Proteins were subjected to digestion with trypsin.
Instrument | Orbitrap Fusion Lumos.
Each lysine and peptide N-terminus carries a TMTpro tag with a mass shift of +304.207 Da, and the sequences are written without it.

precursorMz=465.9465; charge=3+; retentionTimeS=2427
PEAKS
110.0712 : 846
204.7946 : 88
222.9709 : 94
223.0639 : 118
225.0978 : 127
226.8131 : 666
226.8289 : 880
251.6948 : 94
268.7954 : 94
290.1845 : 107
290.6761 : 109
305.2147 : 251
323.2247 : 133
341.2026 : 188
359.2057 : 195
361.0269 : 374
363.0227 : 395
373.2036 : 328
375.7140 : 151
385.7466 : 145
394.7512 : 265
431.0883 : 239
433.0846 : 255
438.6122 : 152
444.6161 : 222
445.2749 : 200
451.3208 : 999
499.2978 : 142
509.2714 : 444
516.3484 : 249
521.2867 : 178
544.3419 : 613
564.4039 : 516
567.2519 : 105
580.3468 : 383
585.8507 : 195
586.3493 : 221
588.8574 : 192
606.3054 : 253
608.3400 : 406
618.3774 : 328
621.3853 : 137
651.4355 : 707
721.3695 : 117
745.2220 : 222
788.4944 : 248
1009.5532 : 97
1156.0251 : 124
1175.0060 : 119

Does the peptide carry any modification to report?
Yes, the peptide carries oxidation on M1.

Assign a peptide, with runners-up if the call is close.
M[+15.9949]GVHSLK
Confidence: very strong
Also possible: none

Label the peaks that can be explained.
immonium H 110.0712, tag ion 305.2147, b4(2+) 373.2036, y4-H2O(2+) 385.7466, y4(2+) 394.7512, precursor-CH4SO(3+) 444.6161, b2-CH4SO 445.2749, y1 451.3208, b2 509.2714, b3-CH4SO 544.3419, y2 564.4039, a3 580.3468, b3 608.3400, y3 651.4355, y4 788.4944

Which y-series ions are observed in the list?
y1, y2, y3 and y4.

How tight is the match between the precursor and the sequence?
Referenced to the computed m/z of 465.9473, the error is -1.7 ppm.